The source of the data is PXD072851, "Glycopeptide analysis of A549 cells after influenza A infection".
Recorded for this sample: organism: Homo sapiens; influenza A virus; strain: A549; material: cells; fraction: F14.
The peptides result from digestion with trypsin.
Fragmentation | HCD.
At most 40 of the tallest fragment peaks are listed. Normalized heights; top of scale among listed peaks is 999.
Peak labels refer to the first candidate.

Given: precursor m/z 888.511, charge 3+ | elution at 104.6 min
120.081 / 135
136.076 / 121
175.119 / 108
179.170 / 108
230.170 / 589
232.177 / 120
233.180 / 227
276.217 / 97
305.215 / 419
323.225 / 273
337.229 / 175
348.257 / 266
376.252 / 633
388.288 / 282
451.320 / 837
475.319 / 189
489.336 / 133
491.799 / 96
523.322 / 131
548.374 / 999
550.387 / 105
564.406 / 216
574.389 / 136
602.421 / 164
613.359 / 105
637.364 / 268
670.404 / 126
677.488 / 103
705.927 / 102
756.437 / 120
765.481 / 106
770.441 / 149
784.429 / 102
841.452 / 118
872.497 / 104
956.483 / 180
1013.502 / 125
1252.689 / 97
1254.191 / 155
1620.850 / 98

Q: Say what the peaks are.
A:
451.320 y1 +K[TMTpro]
548.374 y2 +P
376.252 b1 +[TMTpro]-A
523.322 b2 +F
637.364 b3 +N
784.429 b4 +F
841.452 b5 +G
956.483 b6 +N[Deamidated]
1013.502 b7 +G
348.257 a1
756.437 a4
120.081 imm(F)
305.215 cleaved tag

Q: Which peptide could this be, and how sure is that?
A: [TMTpro]-AFNFGN[Deamidated]GLQMLGQK[TMTpro]PK[TMTpro]
Confidence: 0.99

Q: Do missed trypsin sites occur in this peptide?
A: There are none.